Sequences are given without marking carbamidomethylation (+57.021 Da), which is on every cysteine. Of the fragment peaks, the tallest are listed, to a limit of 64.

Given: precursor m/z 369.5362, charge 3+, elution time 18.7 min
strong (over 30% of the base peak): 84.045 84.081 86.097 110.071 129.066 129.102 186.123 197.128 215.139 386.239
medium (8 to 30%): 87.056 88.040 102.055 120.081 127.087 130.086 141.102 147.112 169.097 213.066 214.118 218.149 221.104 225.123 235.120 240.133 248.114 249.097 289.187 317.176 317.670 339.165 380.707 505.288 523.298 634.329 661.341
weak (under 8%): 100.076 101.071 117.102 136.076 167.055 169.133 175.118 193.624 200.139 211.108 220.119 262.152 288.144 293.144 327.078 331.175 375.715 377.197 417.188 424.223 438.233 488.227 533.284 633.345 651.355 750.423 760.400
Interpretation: EINVQHPAAK
Reliability: 99%
Close rivals: n/a
Mods: none; Elemental formula: C48H79N15O15; Share of listed intensity explained: 54%; Cleavages seen: 7 of 9; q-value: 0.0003
Identified fragments: 86.10: Imm-L/I, 386.24: y4, 129.10: y1-H2O, 84.05: Imm-E-H2O, 215.14: a2, 84.08: Imm-K-NH3, 110.07: Imm-H, 147.11: y1, 130.09: y1-NH3, 218.15: y2, 87.06: Imm-N, 240.13: internal-PAA, 317.67: y6-NH3++, 339.17: b3-H2O, 523.30: y5, 225.12: b2-H2O, 102.06: a1, 289.19: y3, 634.33: y6-NH3, 101.07: Imm-Q, 651.36: y6, 438.23: b4-H2O, 424.22: y8-NH3++, 262.15: y5++, 193.62: y4++, 200.14: y2-H2O, 375.72: y7++, 750.42: y7

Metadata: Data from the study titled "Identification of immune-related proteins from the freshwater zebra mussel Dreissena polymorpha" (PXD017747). organism=Dreissena polymorpha. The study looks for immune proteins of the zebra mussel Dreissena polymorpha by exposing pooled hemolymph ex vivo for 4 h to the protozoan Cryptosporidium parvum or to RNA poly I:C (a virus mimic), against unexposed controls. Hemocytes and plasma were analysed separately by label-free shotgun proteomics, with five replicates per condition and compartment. The peptides come from proteins digested with trypsin. Data were collected on Q Exactive HF.